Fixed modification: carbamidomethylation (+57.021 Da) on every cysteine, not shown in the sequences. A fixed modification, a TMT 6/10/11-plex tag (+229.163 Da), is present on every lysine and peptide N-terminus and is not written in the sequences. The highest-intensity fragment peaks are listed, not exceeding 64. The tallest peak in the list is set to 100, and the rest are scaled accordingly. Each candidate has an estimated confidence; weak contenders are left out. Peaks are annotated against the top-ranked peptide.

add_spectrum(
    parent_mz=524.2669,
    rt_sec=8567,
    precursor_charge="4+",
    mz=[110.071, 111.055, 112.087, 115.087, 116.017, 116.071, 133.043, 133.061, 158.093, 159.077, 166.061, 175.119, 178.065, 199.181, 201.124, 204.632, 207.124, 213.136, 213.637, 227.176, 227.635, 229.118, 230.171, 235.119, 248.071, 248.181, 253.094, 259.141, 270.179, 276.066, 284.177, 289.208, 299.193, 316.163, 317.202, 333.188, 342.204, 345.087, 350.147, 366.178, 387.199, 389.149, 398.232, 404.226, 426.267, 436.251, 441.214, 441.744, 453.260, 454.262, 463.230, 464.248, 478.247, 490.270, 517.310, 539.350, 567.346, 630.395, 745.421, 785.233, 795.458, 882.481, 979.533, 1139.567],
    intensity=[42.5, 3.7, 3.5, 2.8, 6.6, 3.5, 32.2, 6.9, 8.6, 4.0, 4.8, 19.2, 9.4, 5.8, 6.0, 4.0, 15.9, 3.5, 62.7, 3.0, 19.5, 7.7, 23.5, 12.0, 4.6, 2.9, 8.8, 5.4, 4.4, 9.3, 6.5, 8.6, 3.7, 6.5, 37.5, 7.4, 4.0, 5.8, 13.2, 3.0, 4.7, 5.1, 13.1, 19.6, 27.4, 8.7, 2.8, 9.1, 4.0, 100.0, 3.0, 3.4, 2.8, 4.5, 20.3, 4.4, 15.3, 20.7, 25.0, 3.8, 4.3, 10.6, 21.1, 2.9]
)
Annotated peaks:
175.119 y1 +R
333.188 y3 +GT
404.226 y4 +A
517.310 y5 +L
630.395 y6 +I
745.421 y7 +D
882.481 y8 +H
441.744 y8 2+
979.533 y9 +P
490.270 y9 2+
1139.567 y10 +C
317.202 b1 +S
454.262 b2 +H
227.635 b2 2+
567.346 b3 +L
284.177 b3 2+
795.458 b5 +LD
398.232 b5 2+
478.247 b6 2+ +C
158.093 y1-NH3
259.141 y2-NH3
316.163 y3-NH3
387.199 y4-NH3
436.251 b2-H2O
289.208 a1
426.267 a2
539.350 a3
159.077 GT internal
199.181 LL-CO internal
201.124 LD-CO internal
207.124 PH-CO internal
227.176 LL internal
229.118 LD internal
235.119 PH internal
248.071 DC-CO internal
253.094 HD internal
276.066 DC internal
342.204 LLD internal
350.147 PHD internal
366.178 HDI internal
389.149 LDC internal
463.230 PHDI internal
110.071 H immonium
112.087 R-NH3 immonium
133.043 C(cam) immonium
230.171 tag ion
Peptide matches:
1. SHLLDCCPHDILAGTR [confident, 99%]
Formula: C85[13C]4H145N26[15N]O27S2
Calculated monoisotopic mass: 2093.0349 Da
Error: +1.7 ppm
Protein match: Putative RNA-binding protein Luc7-like 1 (Luc7l, Q9CYI4)
Position in protein: 38-53
Species: Mus musculus
Order not fixed by the main ion series: L4-D5, G14-T15

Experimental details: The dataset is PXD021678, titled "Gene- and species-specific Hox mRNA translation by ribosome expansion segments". The analysed material came from Mus musculus. Sample conditions: strain: C3H/10T1/2; material: cell lysate; extract: 4xS1m aptamer RNA pulldown, RNase A eluate. enzyme=trypsin. How were the spectra acquired? On LTQ Orbitrap Elite, using HCD.